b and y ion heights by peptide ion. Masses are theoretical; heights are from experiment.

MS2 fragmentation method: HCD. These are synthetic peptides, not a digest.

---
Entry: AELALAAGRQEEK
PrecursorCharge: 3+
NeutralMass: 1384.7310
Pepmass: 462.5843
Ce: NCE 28
mz_array: [147.113, 201.087, 276.155, 314.171, 373.693, 385.208, 405.198, 409.212, 444.730, 498.292, 501.272, 533.257, 536.791, 593.333, 657.854, 746.379, 817.416, 888.453, 1001.537, 1072.575]
intensity_array: [4, 35, 6, 7, 1, 2, 1, 4, 19, 1, 37, 1, 57, 100, 12, 5, 8, 10, 3, 1]
ann: ["y1", "b2", "y2", "b3", "y6^2", "b4", "y3", "y7^2", "y8^2", "b5", "y9^2", "y4", "y10^2", "y11^2", "y12^2", "y6", "y7", "y8", "y9", "y10"]

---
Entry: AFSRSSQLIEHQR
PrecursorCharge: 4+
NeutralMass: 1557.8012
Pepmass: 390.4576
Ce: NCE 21
mz_array: [175.119, 219.113, 220.622, 303.178, 341.685, 382.688, 398.227, 440.236, 447.573, 496.595, 569.279, 682.363]
intensity_array: [3, 5, 3, 4, 5, 1, 5, 9, 100, 56, 20, 7]
ann: ["y1", "b2", "y3^2", "y2", "y5^2", "b7^2", "y6^2", "y3", "y11^3", "y12^3", "y4", "y5"]

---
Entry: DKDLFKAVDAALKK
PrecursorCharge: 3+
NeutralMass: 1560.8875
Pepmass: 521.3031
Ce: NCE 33
mz_array: [147.113, 230.168, 244.129, 265.687, 275.208, 323.200, 359.156, 372.734, 374.205, 388.292, 408.253, 409.724, 459.258, 459.329, 472.240, 472.300, 516.772, 530.366, 545.835, 552.290, 587.809, 602.377, 619.309, 644.351, 645.393, 659.890, 708.398, 723.938, 744.461, 747.404, 815.499, 818.441, 917.509, 943.594, 1032.536, 1090.662, 1103.573, 1174.610, 1287.694]
intensity_array: [94, 2, 44, 11, 59, 8, 52, 17, 3, 22, 18, 34, 17, 23, 21, 31, 13, 50, 30, 6, 6, 24, 25, 2, 79, 100, 3, 3, 40, 11, 51, 10, 3, 10, 3, 3, 2, 11, 7]
ann: ["y1", "y4^2", "b2", "y5^2", "y2", "y6^2", "b3", "y7^2", "b6^2", "y3", "y8^2", "b7^2", "b8^2", "y4", "b4", "y9^2", "b9^2", "y5", "y10^2", "b10^2", "b11^2", "y11^2", "b5", "b12^2", "y6", "y12^2", "b13^2", "y13^2", "y7", "b6", "y8", "b7", "b8", "y9", "b9", "y10", "b10", "b11", "b12"]

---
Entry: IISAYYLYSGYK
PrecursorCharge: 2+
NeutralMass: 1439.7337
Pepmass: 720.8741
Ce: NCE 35
mz_array: [147.113, 227.175, 310.176, 314.207, 367.198, 454.230, 617.293, 664.332, 711.371, 730.377, 893.440, 987.519, 1056.504, 1214.573, 1327.657]
intensity_array: [82, 87, 19, 22, 29, 89, 78, 10, 14, 58, 64, 16, 42, 100, 14]
ann: ["y1", "b2", "y2", "b3", "y3", "y4", "y5", "y11^2", "b6", "y6", "y7", "b8", "y8", "y10", "y11"]

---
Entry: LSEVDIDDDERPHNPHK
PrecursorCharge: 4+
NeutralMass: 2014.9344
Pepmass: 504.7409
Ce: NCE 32
mz_array: [147.113, 201.123, 284.172, 330.166, 381.224, 429.234, 443.244, 453.873, 491.567, 495.267, 507.765, 529.910, 544.261, 562.933, 565.279, 622.792, 657.345, 680.305, 729.379, 736.847, 794.361, 843.895, 885.480, 908.416]
intensity_array: [17, 73, 7, 6, 30, 2, 3, 4, 4, 4, 29, 5, 12, 2, 16, 32, 2, 100, 9, 46, 89, 46, 2, 2]
ann: ["y1", "b2", "y2", "b3", "y3", "b4", "y7^2", "y11^3", "y12^3", "y4", "y8^2", "y13^3", "b5", "y14^3", "y9^2", "y10^2", "b6", "y11^2", "y6", "y12^2", "y13^2", "y14^2", "y7", "y15^2"]

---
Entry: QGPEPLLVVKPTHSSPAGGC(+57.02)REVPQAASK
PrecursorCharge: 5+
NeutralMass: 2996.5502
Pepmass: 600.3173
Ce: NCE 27
mz_array: [147.113, 186.087, 234.145, 283.140, 305.182, 376.219, 412.183, 466.270, 476.574, 505.584, 509.235, 580.281, 601.330, 622.320, 630.312, 646.315, 665.830, 689.013, 714.357, 722.036, 735.404, 755.059, 757.873, 792.753, 801.389, 830.448, 862.799, 968.968]
intensity_array: [11, 11, 9, 2, 3, 3, 3, 3, 53, 3, 2, 3, 100, 8, 13, 24, 10, 16, 71, 21, 4, 29, 13, 29, 18, 6, 10, 9]
ann: ["y1", "b2", "y2", "b3", "y3", "y4", "b4", "b13^3", "y14^3", "y15^3", "b5", "y17^3", "y6", "b6", "y12^2", "y19^3", "y13^2", "y20^3", "y14^2", "y21^3", "b7", "y22^3", "y15^2", "y23^3", "y16^2", "y24^3", "y25^3", "y19^2"]

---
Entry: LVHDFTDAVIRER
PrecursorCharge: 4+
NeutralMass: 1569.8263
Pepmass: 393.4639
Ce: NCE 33
mz_array: [175.119, 175.613, 213.160, 230.635, 233.126, 287.177, 304.162, 336.711, 350.219, 357.184, 372.230, 429.743, 453.565, 460.263, 465.246, 466.245, 480.267, 486.588, 553.801, 573.347, 611.315, 612.314, 672.415, 679.844, 743.452, 828.389, 858.479, 959.527]
intensity_array: [18, 1, 2, 1, 4, 7, 5, 14, 6, 1, 100, 63, 40, 2, 16, 4, 27, 3, 31, 4, 51, 15, 1, 4, 1, 1, 1, 1]
ann: ["y1", "b3^2", "b2", "y3^2", "b4^2", "y4^2", "y2", "y5^2", "b3", "b6^2", "y6^2", "y7^2", "y11^3", "y3", "b4", "b12^3", "y8^2", "y12^3", "y9^2", "y4", "y10^2", "b5", "y5", "y11^2", "y6", "b7", "y7", "y8"]

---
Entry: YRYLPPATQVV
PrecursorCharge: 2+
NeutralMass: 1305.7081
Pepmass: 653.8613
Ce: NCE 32
mz_array: [118.086, 217.155, 320.172, 347.190, 395.716, 431.235, 481.758, 595.322, 596.319, 693.372, 711.404, 861.462, 962.509, 1090.568]
intensity_array: [8, 18, 8, 46, 22, 12, 30, 6, 100, 13, 27, 57, 29, 66]
ann: ["y1", "y2", "b2", "b5^2", "b6^2", "b7^2", "b8^2", "b10^2", "b4", "b5", "y7", "b7", "b8", "b9"]

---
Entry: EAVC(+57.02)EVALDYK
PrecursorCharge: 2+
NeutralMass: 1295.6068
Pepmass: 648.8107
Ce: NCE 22
mz_array: [147.113, 201.087, 300.155, 310.176, 425.203, 460.186, 499.237, 538.287, 548.771, 584.289, 589.229, 609.324, 688.297, 708.393, 759.334, 837.435, 872.418, 987.445, 997.466, 1096.534, 1150.509, 1167.571]
intensity_array: [8, 35, 22, 36, 47, 9, 64, 31, 82, 4, 9, 83, 15, 51, 7, 63, 9, 7, 100, 26, 1, 1]
ann: ["y1", "b2", "b3", "y2", "y3", "b4", "y8^2", "y4", "y9^2", "y10^2", "b5", "y5", "b6", "y6", "b7", "y7", "b8", "b9", "y8", "y9", "b10", "y10"]

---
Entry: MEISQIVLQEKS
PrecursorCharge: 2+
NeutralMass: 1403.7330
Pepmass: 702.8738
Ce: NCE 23
mz_array: [106.050, 234.145, 261.090, 363.187, 374.174, 461.206, 472.774, 491.246, 516.290, 572.832, 589.265, 604.330, 637.354, 650.352, 702.349, 801.417, 816.483, 914.502, 944.541, 1031.573, 1042.560, 1144.657, 1171.603, 1273.700]
intensity_array: [1, 21, 100, 22, 35, 11, 2, 31, 2, 17, 15, 43, 3, 7, 26, 20, 22, 10, 13, 44, 7, 27, 8, 4]
ann: ["y1", "y2", "b2", "y3", "b3", "b4", "y8^2", "y4", "y9^2", "y10^2", "b5", "y5", "y11^2", "b11^2", "b6", "b7", "y7", "b8", "y8", "y9", "b9", "y10", "b10", "y11"]

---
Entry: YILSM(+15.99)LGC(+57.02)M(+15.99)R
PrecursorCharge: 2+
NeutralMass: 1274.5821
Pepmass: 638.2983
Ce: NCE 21
mz_array: [175.119, 277.155, 322.154, 390.239, 400.167, 443.683, 477.271, 482.185, 500.225, 539.206, 556.767, 624.306, 652.291, 737.390, 794.412, 799.326, 886.358, 954.442, 999.442, 1101.478]
intensity_array: [5, 79, 4, 29, 4, 6, 7, 10, 100, 45, 8, 12, 31, 16, 4, 19, 78, 1, 93, 1]
ann: ["y1", "b2", "y2", "b3", "y6^2", "y7^2", "b4", "y3", "y8^2", "y4", "y9^2", "b5", "y5", "b6", "b7", "y6", "y7", "b8", "y8", "b9"]

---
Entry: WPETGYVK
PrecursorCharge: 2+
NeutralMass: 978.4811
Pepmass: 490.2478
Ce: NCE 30
mz_array: [147.113, 246.181, 284.139, 397.208, 409.245, 413.182, 466.266, 567.314, 696.356, 734.314, 793.409, 833.383]
intensity_array: [12, 7, 2, 31, 3, 1, 8, 29, 17, 1, 100, 2]
ann: ["y1", "y2", "b2", "y7^2", "y3", "b3", "y4", "y5", "y6", "b6", "y7", "b7"]

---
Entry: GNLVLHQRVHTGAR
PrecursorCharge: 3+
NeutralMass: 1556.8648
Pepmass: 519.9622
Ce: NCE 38
mz_array: [172.072, 175.119, 271.146, 285.156, 303.178, 384.224, 398.730, 404.225, 462.760, 509.301, 531.289, 541.284, 587.831, 628.355, 634.367, 637.365, 640.353, 693.907]
intensity_array: [50, 22, 2, 30, 4, 3, 7, 9, 24, 2, 59, 9, 100, 4, 4, 65, 8, 24]
ann: ["b2", "y1", "y5^2", "b3", "y3", "b4", "y7^2", "y4", "y8^2", "b9^2", "y9^2", "y5", "y10^2", "b11^2", "b6", "y11^2", "y6", "y12^2"]